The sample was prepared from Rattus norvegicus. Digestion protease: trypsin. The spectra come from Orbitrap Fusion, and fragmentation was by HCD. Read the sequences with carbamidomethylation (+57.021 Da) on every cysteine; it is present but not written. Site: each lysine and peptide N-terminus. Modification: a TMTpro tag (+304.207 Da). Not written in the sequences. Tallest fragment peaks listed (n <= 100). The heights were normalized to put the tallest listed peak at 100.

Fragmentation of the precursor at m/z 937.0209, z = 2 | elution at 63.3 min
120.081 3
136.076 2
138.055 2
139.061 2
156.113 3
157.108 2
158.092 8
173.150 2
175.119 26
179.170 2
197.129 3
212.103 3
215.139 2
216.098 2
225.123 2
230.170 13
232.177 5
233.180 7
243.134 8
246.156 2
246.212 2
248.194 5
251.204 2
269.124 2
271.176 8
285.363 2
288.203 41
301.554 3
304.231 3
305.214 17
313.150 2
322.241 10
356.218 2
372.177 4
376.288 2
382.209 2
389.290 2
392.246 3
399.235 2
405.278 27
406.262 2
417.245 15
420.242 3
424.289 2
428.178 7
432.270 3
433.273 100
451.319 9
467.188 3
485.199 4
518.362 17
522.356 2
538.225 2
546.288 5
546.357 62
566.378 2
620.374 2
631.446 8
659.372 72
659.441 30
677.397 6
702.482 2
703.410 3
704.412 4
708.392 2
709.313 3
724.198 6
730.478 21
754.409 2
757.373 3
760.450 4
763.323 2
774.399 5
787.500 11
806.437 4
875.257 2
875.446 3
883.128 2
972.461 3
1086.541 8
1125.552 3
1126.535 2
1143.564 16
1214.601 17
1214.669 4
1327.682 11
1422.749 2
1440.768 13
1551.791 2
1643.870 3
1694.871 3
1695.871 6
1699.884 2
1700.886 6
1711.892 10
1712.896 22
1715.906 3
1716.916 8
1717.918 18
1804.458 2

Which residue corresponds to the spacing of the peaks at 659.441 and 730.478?
The residue mass of alanine (A) is 71.037, which matches the gap of 71.037.

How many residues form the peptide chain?
Residues: 14.

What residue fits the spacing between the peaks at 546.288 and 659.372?
The observed gap, 113.084, agrees with the residue mass of leucine or isoleucine (L/I), 113.084.

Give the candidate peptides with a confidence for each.
QLLAGPNTDLEELR
Confidence: 99%

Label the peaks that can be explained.
157.108: y1-H2O
158.092: y1-NH3
175.119: y1
212.103: int PN
215.139: int LE-CO
216.098: int NT
225.123: int LE-H2O
243.134: int LE
269.124: int GPN
271.176: y2-NH3
288.203: y2
305.214: cleaved tag
313.150: int PNT
372.177: int LEE
399.235: y3-H2O
405.278: a1
417.245: y3
428.178: int PNTD
433.273: b1
518.362: a2
546.288: y4
546.357: b2
631.446: a3
659.372: y5
659.441: b3
702.482: a4
730.478: b4
757.373: y6-NH3
774.399: y6
787.500: b5
875.446: y7
972.461: y8-NH3
1086.541: y9
1125.552: y10-H2O
1126.535: y10-NH3
1143.564: y10
1214.601: y11
1214.669: b9
1327.682: y12
1422.749: y13-H2O
1440.768: y13

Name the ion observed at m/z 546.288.
Assignment for m/z 546.288: y4, i.e. the last 4 residues (EELR), charge 1+.

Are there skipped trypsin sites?
The peptide contains none.

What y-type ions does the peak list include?
y1, y2, y3, y4, y5, y6, y7, y9, y10, y11, y12 and y13.